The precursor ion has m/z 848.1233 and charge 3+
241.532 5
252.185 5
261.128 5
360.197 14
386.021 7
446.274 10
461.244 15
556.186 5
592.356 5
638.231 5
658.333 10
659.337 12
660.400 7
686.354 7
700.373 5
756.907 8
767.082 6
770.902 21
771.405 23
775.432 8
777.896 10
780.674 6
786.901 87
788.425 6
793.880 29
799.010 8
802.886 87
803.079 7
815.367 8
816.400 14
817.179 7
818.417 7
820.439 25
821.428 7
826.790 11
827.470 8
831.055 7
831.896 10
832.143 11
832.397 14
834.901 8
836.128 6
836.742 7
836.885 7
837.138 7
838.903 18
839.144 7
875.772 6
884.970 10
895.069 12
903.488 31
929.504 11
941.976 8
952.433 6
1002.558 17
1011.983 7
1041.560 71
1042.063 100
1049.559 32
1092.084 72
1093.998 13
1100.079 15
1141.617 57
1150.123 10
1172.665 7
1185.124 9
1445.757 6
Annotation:
446.274	y4
660.400	y6
775.432	y7
903.488	y8
1002.558	y9
1172.665	y11
1041.560	y19++
1092.084	y20++
1141.617	y21++
261.128	b2
360.197	b3
461.244	b4
686.354	b6
770.902	b14++
820.439	b15++
941.976	b17++
826.790	prec-CH4SO+++
771.405	b14++ isotope
1042.063	y19++ isotope
Likeliest peptide: M(+15.99)IVTPQSNRPVMGIVQDTLTAVR
Estimated confidence: probable
Modifications: oxidation on M1 | Theoretical neutral mass: 2541.3407 Da | Share of listed intensity explained: 46% | Backbone bonds with an ion: 10 of 22 | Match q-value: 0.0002 | From protein: DNA-directed RNA polymerase II subunit RPB1 (Polr2a, P08775) | Location: 524-546 | Taxon: Mus musculus | Precursor neutral mass: 2541.348 Da | Order taken from the database: M1-I2, P5-Q6, S7-M12, G13-I14, T18-L19, T20-R23

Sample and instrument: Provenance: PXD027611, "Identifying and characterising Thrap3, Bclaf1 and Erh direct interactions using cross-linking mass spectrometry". Species: Mus musculus. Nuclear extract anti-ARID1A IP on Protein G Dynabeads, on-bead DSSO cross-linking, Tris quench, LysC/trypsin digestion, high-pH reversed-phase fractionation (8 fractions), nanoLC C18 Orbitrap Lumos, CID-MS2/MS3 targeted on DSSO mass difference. Sample conditions: strain: mouse embryonic stem cells; material: nuclear extract; treatment: DSSO cross-linking; extract: anti-ARID1A immunoprecipitation, high-pH reversed-phase fractionated. Enzyme used for proteolysis: trypsin. Tandem mass spectra were obtained on Orbitrap Fusion Lumos by means of CID fragmentation.